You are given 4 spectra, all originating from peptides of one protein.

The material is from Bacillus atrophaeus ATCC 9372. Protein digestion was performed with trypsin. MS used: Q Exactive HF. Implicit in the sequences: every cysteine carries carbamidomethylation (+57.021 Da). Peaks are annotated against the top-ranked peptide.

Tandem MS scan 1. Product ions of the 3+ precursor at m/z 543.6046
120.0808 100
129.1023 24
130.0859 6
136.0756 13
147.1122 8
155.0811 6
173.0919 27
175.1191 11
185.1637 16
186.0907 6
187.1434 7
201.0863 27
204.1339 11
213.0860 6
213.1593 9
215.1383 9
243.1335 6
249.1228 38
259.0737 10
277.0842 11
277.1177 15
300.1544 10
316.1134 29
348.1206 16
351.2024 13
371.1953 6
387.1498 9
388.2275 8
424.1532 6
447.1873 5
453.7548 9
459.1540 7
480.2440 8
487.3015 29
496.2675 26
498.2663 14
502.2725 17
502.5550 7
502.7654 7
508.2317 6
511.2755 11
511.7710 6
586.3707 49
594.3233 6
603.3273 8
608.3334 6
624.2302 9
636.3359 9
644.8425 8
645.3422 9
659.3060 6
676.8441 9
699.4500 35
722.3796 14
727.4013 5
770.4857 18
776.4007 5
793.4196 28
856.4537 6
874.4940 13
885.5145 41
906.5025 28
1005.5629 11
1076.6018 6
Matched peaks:
mz,ion
120.0808,imm. F
249.1228,a2
906.5025,y8
793.4196,y7
129.1023,y1-18
348.1206,int(M(+15.99)EA)
277.1177,b2
722.3796,y6
351.2024,y3
204.1339,y2
1005.5629,y9
300.1544,int(EAV)
645.3422,y12-64(2+) 13C
676.8441,y12(2+)
624.2302,b5
453.7548,y8(2+)
644.8425,y12-64(2+)
147.1122,y1
603.3273,y11(2+)
480.2440,y4
1076.6018,y10
608.3334,y5
424.1532,b3
130.0859,y1-17
594.3233,y11-18(2+)
659.3060,b6-64
447.1873,int(M(+15.99)EAV)
Sequence: FEM(+15.99)EAVLANKEFGK
Estimated confidence: very high

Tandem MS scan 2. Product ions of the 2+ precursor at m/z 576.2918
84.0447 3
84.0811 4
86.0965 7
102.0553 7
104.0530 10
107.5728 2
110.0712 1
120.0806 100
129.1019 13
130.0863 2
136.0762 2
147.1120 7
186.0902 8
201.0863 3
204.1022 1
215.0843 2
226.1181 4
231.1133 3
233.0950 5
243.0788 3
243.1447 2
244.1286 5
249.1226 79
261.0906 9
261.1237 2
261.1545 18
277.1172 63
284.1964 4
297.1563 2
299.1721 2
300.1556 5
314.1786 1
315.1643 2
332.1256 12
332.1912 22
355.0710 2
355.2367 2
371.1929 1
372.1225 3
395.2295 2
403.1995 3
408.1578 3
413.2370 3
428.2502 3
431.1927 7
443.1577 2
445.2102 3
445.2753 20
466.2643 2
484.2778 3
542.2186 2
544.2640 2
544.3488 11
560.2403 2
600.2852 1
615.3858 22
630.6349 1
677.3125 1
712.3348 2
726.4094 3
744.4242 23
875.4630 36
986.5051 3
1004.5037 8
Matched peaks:
mz,ion
120.0806,imm. F
249.1226,a2
277.1172,b2
875.4630,y8
744.4242,y7
615.3858,y6
332.1912,y3
445.2753,y4
261.1545,y2
129.1019,y1-18
332.1256,int(MEA)
544.3488,y5
104.0530,imm. M
261.0906,int(EM)
1004.5037,y9
102.0553,imm. E
86.0965,imm. L/I
431.1927,int(MEAV)
147.1120,y1
300.1556,int(EAV)
244.1286,y2-17
233.0950,int(EM-28)
284.1964,int(AVL)
84.0811,imm. K-17
408.1578,b3
243.0788,int(EM-18)
84.0447,imm. E-18
726.4094,y7-18
428.2502,y4-17
201.0863,int(EA)
413.2370,int(EAVL)
130.0863,y1-17
315.1643,y3-17
243.1447,y2-18
299.1721,int(LAN)
314.1786,y3-18
Sequence: FEMEAVLANK
Estimated confidence: very high

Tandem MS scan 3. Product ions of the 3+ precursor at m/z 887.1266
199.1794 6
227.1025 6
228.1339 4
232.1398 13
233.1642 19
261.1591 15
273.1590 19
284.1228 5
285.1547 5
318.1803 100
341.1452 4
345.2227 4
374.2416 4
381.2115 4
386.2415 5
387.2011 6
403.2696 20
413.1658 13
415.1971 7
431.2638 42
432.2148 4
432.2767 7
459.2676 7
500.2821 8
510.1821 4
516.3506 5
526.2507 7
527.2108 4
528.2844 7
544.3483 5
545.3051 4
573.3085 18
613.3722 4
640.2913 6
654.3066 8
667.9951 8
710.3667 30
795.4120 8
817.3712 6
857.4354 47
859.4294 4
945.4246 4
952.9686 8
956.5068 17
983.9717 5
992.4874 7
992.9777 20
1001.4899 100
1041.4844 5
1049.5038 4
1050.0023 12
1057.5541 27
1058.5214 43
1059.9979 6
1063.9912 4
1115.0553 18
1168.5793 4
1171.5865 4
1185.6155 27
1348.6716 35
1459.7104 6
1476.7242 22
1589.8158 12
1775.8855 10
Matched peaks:
mz,ion
1001.4899,y17(2+)
318.1803,b3
857.4354,y7
1058.5214,y18(2+)
431.2638,b4
1348.6716,y11
710.3667,y6
1057.5541,y9
1185.6155,y10
1476.7242,y12
403.2696,a4
992.9777,y17-17(2+)
233.1642,int(LF-28)
573.3085,y5
1115.0553,y19(2+)
956.5068,y8
261.1591,int(LF)
413.1658,int(PEGE)
232.1398,y2
1589.8158,y13
1050.0023,y18-17(2+)
1775.8855,y15
654.3066,int(PEGELQ)
795.4120,y13(2+)
952.9686,y16(2+)
526.2507,int(PEGEL)
992.4874,y17-18(2+)
459.2676,y4
227.1025,int(PE)
1459.7104,y12-17
285.1547,int(NIG)
544.3483,b5
284.1228,int(PEG)
516.3506,a5
228.1339,int(IN)
345.2227,y3
1171.5865,y20(2+)
1049.5038,y18-18(2+)
1168.5793,y10-17
374.2416,int(LFI)
341.1452,int(NPE)
Sequence: GLFIINPEGELQYQTVFHNNIGR
Estimated confidence: very high

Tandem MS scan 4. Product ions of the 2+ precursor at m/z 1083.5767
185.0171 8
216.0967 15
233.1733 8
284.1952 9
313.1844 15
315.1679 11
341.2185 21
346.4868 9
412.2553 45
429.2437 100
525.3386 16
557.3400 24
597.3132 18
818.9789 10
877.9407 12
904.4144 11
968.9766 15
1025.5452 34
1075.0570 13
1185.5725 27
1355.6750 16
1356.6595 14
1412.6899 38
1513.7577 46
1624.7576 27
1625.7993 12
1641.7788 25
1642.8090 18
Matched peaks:
mz,ion
429.2437,y4
1513.7577,y14
412.2553,b4
1412.6899,y13
1025.5452,y9
1624.7576,y15-17
1185.5725,y10
557.3400,y5
341.2185,b3
597.3132,int(PANWK)
1355.6750,y12
525.3386,b5
216.0967,int(TGG)
968.9766,y18-17(2+)
313.1844,int(LQA)
1075.0570,precursor-17(2+)
877.9407,y16(2+)
315.1679,y3-17
Sequence: VLQALQTGGLCPANWKPGQK
Estimated confidence: very high

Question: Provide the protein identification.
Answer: 2-cys peroxiredoxin (BATR1942_04875, A0ABM5LVR2).

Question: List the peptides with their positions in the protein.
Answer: FEMEAVLANK (13-22), FEMEAVLANKEFGK (13-26), GLFIINPEGELQYQTVFHNNIGR (129-151), VLQALQTGGLCPANWKPGQK (159-178).

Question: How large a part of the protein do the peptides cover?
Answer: The peptides include 57 of the 180 residues of the protein (32%).